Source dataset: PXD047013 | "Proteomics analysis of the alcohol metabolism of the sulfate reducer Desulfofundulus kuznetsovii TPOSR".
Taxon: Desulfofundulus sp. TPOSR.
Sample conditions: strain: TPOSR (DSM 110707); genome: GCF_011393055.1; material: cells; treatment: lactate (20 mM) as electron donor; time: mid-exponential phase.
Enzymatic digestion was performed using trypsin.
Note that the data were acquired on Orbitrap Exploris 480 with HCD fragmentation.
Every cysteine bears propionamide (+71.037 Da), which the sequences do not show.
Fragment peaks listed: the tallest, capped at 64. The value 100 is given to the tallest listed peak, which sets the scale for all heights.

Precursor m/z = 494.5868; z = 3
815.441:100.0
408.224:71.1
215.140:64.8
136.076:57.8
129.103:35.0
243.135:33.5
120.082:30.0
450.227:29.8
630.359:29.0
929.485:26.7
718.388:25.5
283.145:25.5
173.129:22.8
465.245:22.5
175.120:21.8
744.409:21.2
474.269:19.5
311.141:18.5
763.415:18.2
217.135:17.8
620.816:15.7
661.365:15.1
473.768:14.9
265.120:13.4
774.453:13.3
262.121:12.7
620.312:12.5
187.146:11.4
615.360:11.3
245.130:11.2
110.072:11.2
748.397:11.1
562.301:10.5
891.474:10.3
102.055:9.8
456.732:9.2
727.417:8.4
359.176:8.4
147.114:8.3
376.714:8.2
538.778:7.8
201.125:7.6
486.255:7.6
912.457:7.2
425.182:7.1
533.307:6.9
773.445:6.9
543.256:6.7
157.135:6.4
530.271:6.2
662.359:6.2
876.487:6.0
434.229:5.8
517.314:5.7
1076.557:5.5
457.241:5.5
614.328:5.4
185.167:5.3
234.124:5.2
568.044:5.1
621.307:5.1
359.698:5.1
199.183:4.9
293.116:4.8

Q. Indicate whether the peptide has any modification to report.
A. Negative.

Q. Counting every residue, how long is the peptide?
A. The peptide is 13 residues long.

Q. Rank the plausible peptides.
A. LEYFNPGGSVKDR
Probability: 99%

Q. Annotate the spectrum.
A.
* 102.055 = Imm-E
* 120.082 = Imm-F
* 136.076 = Imm-Y
* 175.120 = y1
* 215.140 = a2
* 234.124 = int. FN-CO
* 243.135 = b2
* 262.121 = int. FN
* 265.120 = int. EY-CO
* 283.145 = int. YF-CO
* 293.116 = int. EY
* 311.141 = int. YF
* 359.176 = int. FNP
* 359.698 = y7++
* 408.224 = y8++
* 425.182 = int. YFN
* 456.732 = y9-NH3++
* 465.245 = y9++
* 517.314 = y4
* 530.271 = y10-NH3++
* 538.778 = y10++
* 620.312 = y11++
* 620.816 = y11++ isotope
* 661.365 = y6
* 718.388 = y7
* 815.441 = y8
* 912.457 = y9-NH3
* 929.485 = y9
* 1076.557 = y10

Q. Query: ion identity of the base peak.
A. Assignment for m/z 815.441: y8, i.e. the last 8 residues (PGGSVKDR), charge 1+.

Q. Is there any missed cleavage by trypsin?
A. Total missed: 1 (after K11).

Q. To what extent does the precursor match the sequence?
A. The calculated m/z is 494.5843, so the error is +5.1 ppm.

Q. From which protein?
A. Cysteine synthase (SAMN02745219_02664, A0A1M6JN86, Desulfofundulus thermosubterraneus), residues 34 to 46.